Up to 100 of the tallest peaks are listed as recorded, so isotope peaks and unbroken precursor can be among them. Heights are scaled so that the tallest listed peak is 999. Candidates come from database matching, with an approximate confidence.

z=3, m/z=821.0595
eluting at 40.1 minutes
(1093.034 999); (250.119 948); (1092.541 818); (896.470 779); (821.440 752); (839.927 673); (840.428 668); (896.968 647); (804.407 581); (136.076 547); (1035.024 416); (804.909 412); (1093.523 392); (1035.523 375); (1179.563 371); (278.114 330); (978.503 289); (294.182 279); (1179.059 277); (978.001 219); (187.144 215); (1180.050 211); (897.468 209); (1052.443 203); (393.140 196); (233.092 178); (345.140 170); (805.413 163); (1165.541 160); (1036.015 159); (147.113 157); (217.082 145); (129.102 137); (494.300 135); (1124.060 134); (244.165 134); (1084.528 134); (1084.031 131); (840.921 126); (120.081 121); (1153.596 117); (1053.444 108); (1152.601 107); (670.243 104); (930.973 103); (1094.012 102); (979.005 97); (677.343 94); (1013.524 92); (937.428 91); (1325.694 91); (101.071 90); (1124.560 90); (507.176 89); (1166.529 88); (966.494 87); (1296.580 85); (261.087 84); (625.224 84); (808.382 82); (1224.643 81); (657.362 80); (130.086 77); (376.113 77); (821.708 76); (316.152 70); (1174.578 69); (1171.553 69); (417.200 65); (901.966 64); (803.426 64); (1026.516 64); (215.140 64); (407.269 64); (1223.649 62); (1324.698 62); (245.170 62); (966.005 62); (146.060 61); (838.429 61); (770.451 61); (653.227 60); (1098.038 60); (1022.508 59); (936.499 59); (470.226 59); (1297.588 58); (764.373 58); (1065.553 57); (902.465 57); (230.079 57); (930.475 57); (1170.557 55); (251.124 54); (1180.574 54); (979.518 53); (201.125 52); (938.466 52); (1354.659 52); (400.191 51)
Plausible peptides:
* NYDNYLAPRPEDNELYSLFK (0.99)
Calculated mass: 2460.1598 Da
Matched intensity: 63%
Bonds covered: 14 of 19
Precursor neutral mass: 2460.157 Da
Order not shown by the fragments: N1-Y2, P8-R9, P10-D12, N13-E14
Fragment matches: imm. F (120.081), y1-H2O (129.102), y1-NH3 (130.086), imm. Y (136.076), y1 (147.113), internal-SL (201.125), internal-DN (230.079), a2 (250.119), a2 M+1 (251.124), b2-NH3 (261.087), b2 (278.114), y2 (294.182), b3-NH3 (376.113), b3 (393.140), y3 (407.269), y4 (494.300), b5-NH3 (653.227), y5 (657.362), b5 (670.243), y6 (770.451), y13^2 (804.407), y13^2 M+1 (804.909), y13^2 M+2 (805.413), y14^2 (839.927), y14^2 M+1 (840.428), y15^2 (896.470), y15^2 M+1 (896.968), y15^2 M+2 (897.468), y16^2 (978.001), y16^2 M+1 (978.503), y16^2 M+2 (979.005), y8 (1013.524), y17-NH3^2 (1026.516), y17^2 (1035.024), y17^2 M+1 (1035.523), y18-NH3^2 (1084.031), y18-NH3^2 M+1 (1084.528), y18^2 (1092.541), y18^2 M+1 (1093.034), y19-NH3^2 (1165.541), y11 (1354.659)

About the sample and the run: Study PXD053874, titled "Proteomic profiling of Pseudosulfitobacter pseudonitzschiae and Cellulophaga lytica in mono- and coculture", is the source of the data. The study covers Cellulophaga lytica and Pseudosulfitobacter pseudonitzschiae. The study examines how coculture on agar affects the proteomes of the marine bacteria Pseudosulfitobacter pseudonitzschiae SW and Cellulophaga lytica PlyA2, which interact through microbial hitchhiking. Monocultures of each strain and cocultures were grown on rich marine agar, with four biological replicate plates per condition, and analysed by label-free shotgun proteomics. The sample: material: cells from agar colonies; medium: RMAR agar (1.2% agar). Proteins were proteolysed with trypsin. Spectra were acquired by HCD fragmentation; the instrument was Orbitrap Exploris 480.